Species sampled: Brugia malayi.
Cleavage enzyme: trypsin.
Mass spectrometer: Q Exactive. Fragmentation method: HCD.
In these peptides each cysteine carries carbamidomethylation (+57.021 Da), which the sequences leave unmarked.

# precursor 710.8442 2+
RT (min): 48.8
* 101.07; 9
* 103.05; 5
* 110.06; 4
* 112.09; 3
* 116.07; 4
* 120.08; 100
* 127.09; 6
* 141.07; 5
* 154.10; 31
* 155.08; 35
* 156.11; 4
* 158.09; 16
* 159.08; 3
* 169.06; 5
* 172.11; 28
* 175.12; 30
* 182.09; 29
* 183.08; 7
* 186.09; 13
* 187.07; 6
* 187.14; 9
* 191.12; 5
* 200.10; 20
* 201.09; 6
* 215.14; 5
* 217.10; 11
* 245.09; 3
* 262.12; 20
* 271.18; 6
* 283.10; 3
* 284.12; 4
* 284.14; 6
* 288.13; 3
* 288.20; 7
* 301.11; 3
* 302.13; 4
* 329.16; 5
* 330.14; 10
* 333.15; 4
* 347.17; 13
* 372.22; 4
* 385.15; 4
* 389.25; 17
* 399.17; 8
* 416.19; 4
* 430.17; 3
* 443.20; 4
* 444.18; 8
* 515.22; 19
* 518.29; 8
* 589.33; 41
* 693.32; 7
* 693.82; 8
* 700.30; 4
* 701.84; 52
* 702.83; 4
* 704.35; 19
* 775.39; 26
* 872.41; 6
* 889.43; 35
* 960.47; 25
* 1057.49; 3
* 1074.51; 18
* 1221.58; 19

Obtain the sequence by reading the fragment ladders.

For precursor m/z 710.8442 and charge 2+: neutral mass 1419.674 Da.

Beginning at water plus a proton (19.018), read the y ions from the C-terminus:
y1 175.12: +156.10 = R
y2 288.20: +113.08 = L/I
y3 389.25: +101.05 = T
y4 518.29: +129.04 = E
y5 589.33: +71.04 = A
y6 704.35: +115.02 = D
y7 775.39: +71.04 = A
y8 889.43: +114.04 = N
y9 960.47: +71.04 = A
y10 1074.51: +114.04 = N
y11 1221.58: +147.07 = F
Remainder from the last y ion to MH+: 199.10 = possibly A + Q (order not shown)

b series, read from the N-terminus, starting from a proton (1.007):
b2 200.10: +199.09 = possibly A + Q (order not shown)
b3 347.17: +147.07 = F

Sequence with mass gaps: [199.09 Da]FNANADAETLR. Mass does not tell L from I, so L stands for either.

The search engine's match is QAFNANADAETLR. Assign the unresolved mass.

QA weighs 199.096, for the gap of 199.09.
The peptide's calculated mass is 1419.674 Da.

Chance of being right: 0.99
Labelled peaks: 101.07 [a1] | 112.09 [immonium R-NH3] | 120.08 [immonium F] | 158.09 [y1-NH3] | 159.08 [int. AD-CO] | 172.11 [a2] | 175.12 [y1] | 182.09 [b2-H2O] | 183.08 [b2-NH3] | 186.09 [int. NA] | 187.07 [int. AD] | 187.14 [int. TL-CO] | 200.10 [b2] | 201.09 [int. AE] | 215.14 [int. TL] | 262.12 [int. FN] | 271.18 [y2-NH3] | 284.12 [int. AET-H2O] | 288.20 [y2] | 301.11 [int. NAD] | 302.13 [int. AET] | 329.16 [b3-H2O] | 330.14 [b3-NH3] | 333.15 [int. AFN] | 347.17 [b3] | 372.22 [y3-NH3] | 389.25 [y3] | 443.20 [b4-H2O] | 444.18 [b4-NH3] | 515.22 [b5-NH3] | 518.29 [y4] | 589.33 [y5] | 700.30 [b7-NH3] | 701.84 [precursor-H2O^2+] | 704.35 [y6] | 775.39 [y7] | 872.41 [y8-NH3] | 889.43 [y8] | 960.47 [y9] | 1057.49 [y10-NH3] | 1074.51 [y10] | 1221.58 [y11]